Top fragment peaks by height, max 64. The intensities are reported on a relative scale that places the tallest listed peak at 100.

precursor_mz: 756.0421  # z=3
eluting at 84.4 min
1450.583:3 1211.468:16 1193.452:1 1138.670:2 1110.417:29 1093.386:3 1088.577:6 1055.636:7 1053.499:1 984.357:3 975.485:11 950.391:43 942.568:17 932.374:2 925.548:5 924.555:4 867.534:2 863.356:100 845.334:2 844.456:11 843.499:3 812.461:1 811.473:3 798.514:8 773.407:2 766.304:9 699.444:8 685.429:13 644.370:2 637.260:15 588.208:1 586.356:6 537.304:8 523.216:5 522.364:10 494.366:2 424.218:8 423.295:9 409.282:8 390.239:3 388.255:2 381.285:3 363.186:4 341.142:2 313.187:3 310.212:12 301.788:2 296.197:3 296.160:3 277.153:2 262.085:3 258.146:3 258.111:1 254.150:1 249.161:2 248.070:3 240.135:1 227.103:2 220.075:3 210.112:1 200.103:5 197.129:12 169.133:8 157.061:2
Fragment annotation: a2 = 169.13, b2 = 197.13, internal C[Carbamidomethyl]S-CO = 220.08, internal PE = 227.10, internal C[Carbamidomethyl]S = 248.07, internal IY-CO = 249.16, y2-H2O = 258.15, internal TC[Carbamidomethyl] = 262.09, internal IY = 277.15, b3 = 296.20, internal PVL = 310.21, y3 = 363.19, a4 = 381.29, internal LIY = 390.24, b4 = 409.28, internal PVLI = 423.30, b5 = 522.36, y4 = 523.22, internal PVLIY = 586.36, internal PENC[Carbamidomethyl]S = 588.21, y5 = 637.26, b6 = 685.43, internal PVLIYL = 699.44, y6 = 766.30, b7 = 798.51, y7 = 863.36, b8-H2O = 867.53, b9-H2O = 924.56, y8-H2O = 932.37, b9 = 942.57, y8 = 950.39, y9-NH3 = 1093.39, y9 = 1110.42, y10-H2O = 1193.45, y10 = 1211.47, y13-H2O = 1450.58
Interpretation: VPVLIYLSGLTC[Carbamidomethyl]SPENC[Carbamidomethyl]SEK
Estimated probability: 99%
Calculated monoisotopic mass: 2265.1021 Da | Mass error: +1.0 ppm | Matched intensity: 78% | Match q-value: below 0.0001 | Protein's organism: Sordaria macrospora | Observed mass: 2265.104 Da

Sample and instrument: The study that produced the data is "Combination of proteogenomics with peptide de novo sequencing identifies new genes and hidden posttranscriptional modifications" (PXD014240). The sample originates from Sordaria macrospora. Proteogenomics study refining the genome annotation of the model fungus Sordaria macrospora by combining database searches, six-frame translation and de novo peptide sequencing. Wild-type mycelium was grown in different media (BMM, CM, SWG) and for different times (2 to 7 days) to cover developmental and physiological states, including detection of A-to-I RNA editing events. The sample: strain: R19027 (wild type); genotype: wild type; genome: PRJNA391581; material: mycelium; time: 7 days; medium: BMM liquid medium; method: trypsin digestion, pH 8. Digestion: trypsin.